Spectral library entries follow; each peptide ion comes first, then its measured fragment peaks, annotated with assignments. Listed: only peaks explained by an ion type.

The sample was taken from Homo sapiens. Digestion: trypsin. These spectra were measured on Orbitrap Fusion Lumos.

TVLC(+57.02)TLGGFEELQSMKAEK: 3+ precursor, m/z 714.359
101.0708	7	immonium Q
120.0810	9	immonium F
173.1288	100	a2
201.1234	64	b2
274.1221	30	LC(+57.02) internal
314.2063	15	b3
475.2884	12	y4
693.3600	24	y6
727.3560	37	y13^2
783.8974	33	y14^2
821.4172	17	y7
834.4193	26	y15^2
914.4361	17	y16^2
970.9835	18	y17^2
1192.5924	31	y10
1453.6914	25	y13
Probability correct: 0.99